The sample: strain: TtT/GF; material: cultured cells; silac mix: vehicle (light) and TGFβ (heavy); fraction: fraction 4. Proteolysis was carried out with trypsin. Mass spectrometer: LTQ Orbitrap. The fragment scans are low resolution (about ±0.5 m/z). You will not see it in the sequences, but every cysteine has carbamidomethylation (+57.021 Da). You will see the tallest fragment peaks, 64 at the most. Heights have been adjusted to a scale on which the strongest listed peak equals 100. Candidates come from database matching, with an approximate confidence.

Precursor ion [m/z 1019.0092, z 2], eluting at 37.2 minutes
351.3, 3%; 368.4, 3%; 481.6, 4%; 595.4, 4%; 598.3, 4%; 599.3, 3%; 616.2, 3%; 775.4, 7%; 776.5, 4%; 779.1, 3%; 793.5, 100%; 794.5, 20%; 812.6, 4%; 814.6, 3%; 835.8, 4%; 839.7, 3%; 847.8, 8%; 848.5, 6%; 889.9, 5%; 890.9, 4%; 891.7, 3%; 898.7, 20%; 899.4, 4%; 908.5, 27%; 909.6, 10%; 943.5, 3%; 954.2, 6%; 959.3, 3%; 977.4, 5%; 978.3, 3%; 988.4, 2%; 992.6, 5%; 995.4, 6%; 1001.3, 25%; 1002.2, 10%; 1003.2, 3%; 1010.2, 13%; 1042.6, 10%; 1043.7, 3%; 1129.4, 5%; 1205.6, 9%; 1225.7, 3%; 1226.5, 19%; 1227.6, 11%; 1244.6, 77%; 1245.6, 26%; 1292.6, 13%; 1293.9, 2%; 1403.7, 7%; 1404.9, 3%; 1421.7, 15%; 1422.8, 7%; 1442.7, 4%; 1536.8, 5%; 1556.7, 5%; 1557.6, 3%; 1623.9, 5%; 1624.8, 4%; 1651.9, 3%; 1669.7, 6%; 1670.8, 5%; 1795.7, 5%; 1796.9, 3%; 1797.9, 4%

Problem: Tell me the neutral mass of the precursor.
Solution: First m/z − 1.00728, then × 2: 2036.004 Da.

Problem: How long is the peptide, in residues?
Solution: It has 18 residues.

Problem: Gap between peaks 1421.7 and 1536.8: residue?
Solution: Delta = 115.1; match: aspartate (D) (residue mass 115.0).

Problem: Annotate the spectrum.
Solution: 351.3 y3-NH3 | 595.4 y5 | 598.3 b6-H2O | 616.2 b6 | 775.4 y7-H2O | 776.5 y7-H2O 13C | 793.5 y7 | 794.5 y7 13C | 812.6 y14(2+) | 847.8 y15(2+) | 898.7 y16(2+) | 908.5 y8 | 909.6 y8 13C | 977.4 b9-H2O | 995.4 b9 | 1010.2 parent-H2O(2+) | 1042.6 y9 | 1043.7 y9 13C | 1129.4 b10 | 1205.6 y10 | 1226.5 b11-H2O | 1227.6 b11-H2O 13C | 1244.6 b11 | 1245.6 b11 13C | 1292.6 y11 | 1403.7 y12-H2O | 1404.9 y12-H2O 13C | 1421.7 y12 | 1422.8 y12 13C | 1442.7 b13 | 1536.8 y13 | 1556.7 b14 | 1557.6 b14 13C | 1623.9 y14 | 1624.8 y14 13C | 1669.7 b15 | 1670.8 b15 13C | 1797.9 b16

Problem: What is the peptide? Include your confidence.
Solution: LQTASDESYK[Label:13C(6)]DPTNIQSK[Label:13C(6)]
Reliability: very strong
Close rivals: -

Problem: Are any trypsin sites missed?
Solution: None.